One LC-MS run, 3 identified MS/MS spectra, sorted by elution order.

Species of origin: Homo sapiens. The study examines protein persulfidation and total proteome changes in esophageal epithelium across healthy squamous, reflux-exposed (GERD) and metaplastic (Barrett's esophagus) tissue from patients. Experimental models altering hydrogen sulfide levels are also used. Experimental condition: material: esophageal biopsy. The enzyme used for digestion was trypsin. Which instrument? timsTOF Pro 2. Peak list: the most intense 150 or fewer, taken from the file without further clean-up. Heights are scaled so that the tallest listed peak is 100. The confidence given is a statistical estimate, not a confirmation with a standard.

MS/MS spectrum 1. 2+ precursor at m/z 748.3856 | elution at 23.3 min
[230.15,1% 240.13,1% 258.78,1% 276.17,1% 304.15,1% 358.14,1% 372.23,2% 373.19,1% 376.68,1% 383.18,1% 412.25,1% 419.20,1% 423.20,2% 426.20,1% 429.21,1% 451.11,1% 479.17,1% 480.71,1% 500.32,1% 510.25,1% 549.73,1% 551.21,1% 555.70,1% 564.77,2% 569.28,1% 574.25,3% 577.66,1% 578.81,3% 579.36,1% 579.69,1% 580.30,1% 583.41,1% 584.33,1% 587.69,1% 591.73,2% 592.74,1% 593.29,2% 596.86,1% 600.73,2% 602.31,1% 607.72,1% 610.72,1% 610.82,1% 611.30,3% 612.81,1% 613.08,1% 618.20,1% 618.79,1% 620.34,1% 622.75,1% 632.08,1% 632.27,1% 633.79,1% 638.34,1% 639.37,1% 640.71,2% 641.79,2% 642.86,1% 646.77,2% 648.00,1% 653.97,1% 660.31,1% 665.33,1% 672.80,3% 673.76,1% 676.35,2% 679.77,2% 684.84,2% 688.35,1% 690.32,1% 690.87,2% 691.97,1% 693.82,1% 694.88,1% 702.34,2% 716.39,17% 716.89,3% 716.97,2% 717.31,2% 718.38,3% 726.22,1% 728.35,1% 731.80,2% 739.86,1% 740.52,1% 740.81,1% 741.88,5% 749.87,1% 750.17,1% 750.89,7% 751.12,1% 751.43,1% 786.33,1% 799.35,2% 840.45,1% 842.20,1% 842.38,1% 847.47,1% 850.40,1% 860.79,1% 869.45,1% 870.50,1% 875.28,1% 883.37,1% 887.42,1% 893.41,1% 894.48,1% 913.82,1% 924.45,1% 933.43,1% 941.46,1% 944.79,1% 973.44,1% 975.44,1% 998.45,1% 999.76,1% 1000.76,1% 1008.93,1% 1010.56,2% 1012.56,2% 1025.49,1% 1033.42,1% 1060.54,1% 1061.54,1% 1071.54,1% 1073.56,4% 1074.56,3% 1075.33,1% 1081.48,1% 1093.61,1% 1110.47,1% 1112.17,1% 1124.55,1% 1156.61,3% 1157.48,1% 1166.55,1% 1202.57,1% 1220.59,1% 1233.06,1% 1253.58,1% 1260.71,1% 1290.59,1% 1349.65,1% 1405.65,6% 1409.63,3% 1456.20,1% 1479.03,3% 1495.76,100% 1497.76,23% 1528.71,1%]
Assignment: FKM(ox)PEM(ox)SIKPQK
Match probability: 90%
Matched peaks:
423.20	b3
500.32	y4
602.31	b10-H2O^2
611.30	b10^2
632.27	b5-NH3
716.39	precursor-CH4SO^2
716.89	precursor-CH4SO^2 isotope
847.47	y7
883.37	b7
1073.56	y9
1074.56	y9 isotope
1124.55	b9
1156.61	y10-CH4SO
1202.57	y10-H2O
1220.59	y10
1349.65	b11
1495.76	precursor

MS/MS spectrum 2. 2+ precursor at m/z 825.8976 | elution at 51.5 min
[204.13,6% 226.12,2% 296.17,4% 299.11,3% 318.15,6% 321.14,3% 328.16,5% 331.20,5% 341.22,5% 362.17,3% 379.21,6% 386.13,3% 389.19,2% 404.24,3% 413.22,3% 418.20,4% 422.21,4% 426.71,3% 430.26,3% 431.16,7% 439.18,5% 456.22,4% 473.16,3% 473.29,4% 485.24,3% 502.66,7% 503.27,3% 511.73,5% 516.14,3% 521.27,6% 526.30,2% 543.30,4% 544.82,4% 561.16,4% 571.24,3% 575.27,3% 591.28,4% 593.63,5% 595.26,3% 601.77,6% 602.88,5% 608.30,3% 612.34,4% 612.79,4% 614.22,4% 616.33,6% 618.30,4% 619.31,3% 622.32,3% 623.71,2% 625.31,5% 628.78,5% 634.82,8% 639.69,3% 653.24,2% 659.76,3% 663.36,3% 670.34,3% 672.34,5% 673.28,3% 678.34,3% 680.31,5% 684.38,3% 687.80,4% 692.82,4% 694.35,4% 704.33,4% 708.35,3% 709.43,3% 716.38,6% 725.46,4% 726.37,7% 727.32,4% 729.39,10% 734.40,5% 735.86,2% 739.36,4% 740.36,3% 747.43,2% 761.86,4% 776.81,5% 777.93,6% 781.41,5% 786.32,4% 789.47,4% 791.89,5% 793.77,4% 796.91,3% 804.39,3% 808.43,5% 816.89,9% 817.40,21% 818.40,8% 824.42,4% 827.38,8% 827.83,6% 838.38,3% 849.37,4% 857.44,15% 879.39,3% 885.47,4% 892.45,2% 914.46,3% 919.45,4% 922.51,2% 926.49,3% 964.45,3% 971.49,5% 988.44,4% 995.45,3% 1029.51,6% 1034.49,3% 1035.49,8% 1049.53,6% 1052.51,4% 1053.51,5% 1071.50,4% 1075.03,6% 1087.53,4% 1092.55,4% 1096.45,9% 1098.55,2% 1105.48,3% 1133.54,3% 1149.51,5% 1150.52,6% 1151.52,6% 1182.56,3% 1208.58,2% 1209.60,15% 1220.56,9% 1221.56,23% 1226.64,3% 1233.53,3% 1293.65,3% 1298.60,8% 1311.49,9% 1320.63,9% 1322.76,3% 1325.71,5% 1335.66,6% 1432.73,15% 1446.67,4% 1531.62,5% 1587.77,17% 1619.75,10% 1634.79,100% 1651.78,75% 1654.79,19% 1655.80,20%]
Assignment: M(ox)AVLANGVM(ox)NSLQDR
Match probability: 90%
Matched peaks:
318.15	b3
413.22	b4-H2O
418.20	y3
575.27	y10^2
708.35	y13-NH3^2
816.89	precursor-H2O^2
817.40	precursor-NH3^2
879.39	y7
919.45	b9
971.49	y9-CH4SO
1035.49	y9
1220.56	y11
1432.73	y13

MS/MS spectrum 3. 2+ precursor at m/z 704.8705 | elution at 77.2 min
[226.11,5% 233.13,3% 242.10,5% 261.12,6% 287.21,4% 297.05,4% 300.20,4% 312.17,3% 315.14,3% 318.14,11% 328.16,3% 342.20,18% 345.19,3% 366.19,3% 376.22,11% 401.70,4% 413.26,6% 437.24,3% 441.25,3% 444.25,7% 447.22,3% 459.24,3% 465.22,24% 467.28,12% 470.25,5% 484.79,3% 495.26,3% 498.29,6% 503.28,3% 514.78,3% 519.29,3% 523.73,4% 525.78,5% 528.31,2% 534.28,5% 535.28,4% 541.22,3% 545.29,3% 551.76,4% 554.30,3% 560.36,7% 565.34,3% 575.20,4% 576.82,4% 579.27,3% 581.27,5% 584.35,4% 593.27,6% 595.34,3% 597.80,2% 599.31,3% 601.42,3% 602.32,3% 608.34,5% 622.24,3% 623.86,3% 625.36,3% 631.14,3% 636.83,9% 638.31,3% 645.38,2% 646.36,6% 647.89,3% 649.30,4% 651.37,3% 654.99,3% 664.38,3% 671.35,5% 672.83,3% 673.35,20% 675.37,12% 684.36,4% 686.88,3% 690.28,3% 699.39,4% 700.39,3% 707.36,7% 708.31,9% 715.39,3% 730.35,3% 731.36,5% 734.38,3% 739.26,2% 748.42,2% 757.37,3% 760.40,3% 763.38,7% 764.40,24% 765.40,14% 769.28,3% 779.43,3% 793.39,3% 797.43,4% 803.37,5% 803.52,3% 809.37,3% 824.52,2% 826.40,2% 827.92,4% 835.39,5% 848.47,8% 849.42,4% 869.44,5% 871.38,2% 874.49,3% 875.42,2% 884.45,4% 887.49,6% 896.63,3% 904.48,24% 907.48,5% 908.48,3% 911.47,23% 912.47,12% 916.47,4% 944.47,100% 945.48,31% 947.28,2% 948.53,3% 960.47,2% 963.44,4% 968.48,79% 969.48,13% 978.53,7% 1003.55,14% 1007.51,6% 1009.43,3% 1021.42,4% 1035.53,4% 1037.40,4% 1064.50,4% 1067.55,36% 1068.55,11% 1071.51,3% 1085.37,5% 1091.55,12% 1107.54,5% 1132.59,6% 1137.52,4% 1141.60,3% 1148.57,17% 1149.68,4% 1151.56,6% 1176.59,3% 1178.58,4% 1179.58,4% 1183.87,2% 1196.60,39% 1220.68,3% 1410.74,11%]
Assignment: VLEVGFGM(ox)AIAASK
Match probability: 99%
Matched peaks:
342.20	b3
345.19	y7-H2O^2
376.22	y4
498.29	b5
525.78	y11-NH3^2
534.28	y11^2
684.36	b7-H2O
707.36	y7
764.40	y8
765.40	y8 isotope
849.42	b8
911.47	y9
912.47	y9 isotope
968.48	y10
969.48	y10 isotope
1003.55	y11-CH4SO
1067.55	y11
1068.55	y11 isotope
1132.59	y12-CH4SO
1178.58	y12-H2O
1179.58	y12-NH3
1196.60	y12